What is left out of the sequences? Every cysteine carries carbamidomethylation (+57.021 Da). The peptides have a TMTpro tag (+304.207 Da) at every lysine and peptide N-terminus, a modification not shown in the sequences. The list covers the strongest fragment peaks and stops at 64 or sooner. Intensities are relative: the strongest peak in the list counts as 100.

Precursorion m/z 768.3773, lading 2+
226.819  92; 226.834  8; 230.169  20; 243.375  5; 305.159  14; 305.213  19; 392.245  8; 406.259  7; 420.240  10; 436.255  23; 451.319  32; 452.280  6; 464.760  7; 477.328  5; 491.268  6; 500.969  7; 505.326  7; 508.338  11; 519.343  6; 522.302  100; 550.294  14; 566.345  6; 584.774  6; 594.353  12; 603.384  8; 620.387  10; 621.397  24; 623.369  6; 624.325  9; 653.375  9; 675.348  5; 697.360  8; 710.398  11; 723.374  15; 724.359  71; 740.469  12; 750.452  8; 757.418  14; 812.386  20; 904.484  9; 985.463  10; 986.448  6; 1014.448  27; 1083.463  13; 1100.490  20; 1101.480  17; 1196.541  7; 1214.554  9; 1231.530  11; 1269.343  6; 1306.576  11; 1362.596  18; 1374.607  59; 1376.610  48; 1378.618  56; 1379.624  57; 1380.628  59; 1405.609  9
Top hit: MNFDSN(+0.98)SLFR
Estimated probability: 0.99
Modifications: deamidation on N6
Elemental formula: C61[13C]7H103N15[15N]2O21S
Monoisotopic mass: 1534.7411 Da
Precursor error: -0.7 ppm
Bonds covered: 7 of 9
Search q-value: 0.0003
Protein's organism: Bdellovibrio bacteriovorus
Observed mass: 1534.740 Da
Marked peaks: y4 522.302 | y6 724.359 | b6 1014.448 | b1 436.255 | y9 1100.490 | b4 812.386 | whole tag 305.213 | b7 1101.480 | b2 550.294 | y2-NH3 305.159 | b7-H2O 1083.463 | b8 1214.554 | b3 697.360 | b8-H2O 1196.541 | y8 986.448

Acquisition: Proteolysis was carried out with trypsin. Mass spectrometer used: Orbitrap Fusion Lumos.